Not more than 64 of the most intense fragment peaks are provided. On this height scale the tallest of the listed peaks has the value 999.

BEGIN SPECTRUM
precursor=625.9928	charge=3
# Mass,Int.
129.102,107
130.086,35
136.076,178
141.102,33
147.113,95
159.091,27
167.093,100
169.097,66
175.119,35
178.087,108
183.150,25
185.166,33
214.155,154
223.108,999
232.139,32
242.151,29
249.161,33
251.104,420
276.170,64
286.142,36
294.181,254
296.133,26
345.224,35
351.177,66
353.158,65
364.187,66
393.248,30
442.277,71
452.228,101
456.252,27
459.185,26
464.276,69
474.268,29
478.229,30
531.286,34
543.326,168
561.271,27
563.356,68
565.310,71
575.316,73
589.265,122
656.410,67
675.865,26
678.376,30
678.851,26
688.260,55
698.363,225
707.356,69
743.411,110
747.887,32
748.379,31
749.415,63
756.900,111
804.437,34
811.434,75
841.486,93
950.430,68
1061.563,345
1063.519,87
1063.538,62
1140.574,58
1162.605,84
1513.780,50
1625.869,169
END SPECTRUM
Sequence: SYIVGH[Carbamidomethyl]TPSQADVAVFK [90%]
Calculated mass: 1874.9527 Da
Error: +2.1 ppm
Protein: Elongation factor 1-beta (BJF96_g4821, A0A2J8CWZ0)
Protein positions: 23-39
Taxon: Verticillium dahliae
Neutral mass: 1874.957 Da
Stretches of unproven order: S1-Y2, P8-Q10, V13-A14
Fragment ions: 147.113 y1+ | 294.181 y2+ | 393.248 y3+ | 563.356 y5+ | 678.376 y6+ | 749.415 y7+ | 1061.563 y10+ | 531.286 y10++ | 1162.605 y11+ | 678.851 y12++ | 707.356 y13++ | 756.900 y14++ | 1625.869 y15+ | 251.104 b2+ | 364.187 b3+ | 129.102 y1-H2O+ | 130.086 y1-NH3+ | 276.170 y2-H2O+ | 698.363 y13-H2O++ | 747.887 y14-H2O++ | 748.379 y14-NH3++ | 804.437 y15-H2O++ | 223.108 a2+ | 286.142 internal TPS | 296.133 internal H[Carbamidomethyl]T | 351.177 internal VGH[Carbamidomethyl] | 353.158 internal GH[Carbamidomethyl]T | 452.228 internal VGH[Carbamidomethyl]T | 136.076 immonium Y

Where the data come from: The sample material stems from Verticillium dahliae JR2. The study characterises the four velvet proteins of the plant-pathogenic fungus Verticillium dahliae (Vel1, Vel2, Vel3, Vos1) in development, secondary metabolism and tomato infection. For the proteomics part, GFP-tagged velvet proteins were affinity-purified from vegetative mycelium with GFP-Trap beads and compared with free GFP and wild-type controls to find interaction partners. Experimental condition: strain: JR2; material: mycelium; medium: potato dextrose medium; time: 72 h growth; extract: GFP-Trap affinity pull-down. Proteins were proteolysed with trypsin. Instrument: Q Exactive HF. Charge deconvolution was applied to those fragments whose charge was readable.